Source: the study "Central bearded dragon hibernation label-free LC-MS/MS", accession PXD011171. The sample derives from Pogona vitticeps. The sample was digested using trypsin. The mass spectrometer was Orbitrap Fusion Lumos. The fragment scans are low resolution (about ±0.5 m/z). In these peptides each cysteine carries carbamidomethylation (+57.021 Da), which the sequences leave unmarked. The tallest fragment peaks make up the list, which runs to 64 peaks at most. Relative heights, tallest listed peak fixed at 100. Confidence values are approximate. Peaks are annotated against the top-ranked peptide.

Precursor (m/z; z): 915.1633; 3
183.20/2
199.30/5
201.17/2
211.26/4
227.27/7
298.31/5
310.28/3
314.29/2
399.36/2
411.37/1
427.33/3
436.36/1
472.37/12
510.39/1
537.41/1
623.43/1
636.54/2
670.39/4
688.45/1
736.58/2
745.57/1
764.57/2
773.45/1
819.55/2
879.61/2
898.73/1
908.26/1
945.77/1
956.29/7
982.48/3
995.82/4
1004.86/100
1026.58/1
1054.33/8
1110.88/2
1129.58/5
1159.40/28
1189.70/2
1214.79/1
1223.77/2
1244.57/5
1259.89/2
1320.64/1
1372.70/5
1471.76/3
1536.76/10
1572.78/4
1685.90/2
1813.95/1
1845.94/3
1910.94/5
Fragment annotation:
472.37  y4
688.45  y6
982.48  y8
1129.58  y9
1244.57  y10
1372.70  y11
1471.76  y12
1572.78  y13
1685.90  y14
1813.95  y15
1910.94  y16
956.29  y16(2+)
1004.86  y17(2+)
1054.33  y18(2+)
1159.40  y20(2+)
227.27  b2
298.31  b3
427.33  b4
670.39  y6-18
199.30  a2
Putative peptide: LLAEPLVPPQLTVKDFYMTDPISR (very strong, 99%)
Calculated mass: 2742.4666 Da
Error: +0.5 ppm
Share of listed intensity explained: 77%
Backbone bonds with an ion: 16 of 23
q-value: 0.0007
Source protein: NADH-ubiquinone oxidoreductase 75 kDa subunit, mitochondrial (NDUFS1, A0ABM5EMY0)
Measured neutral mass: 2742.468 Da
Stretches of unproven order: P5-L6, Y17-M18, T19-D20, P21-R24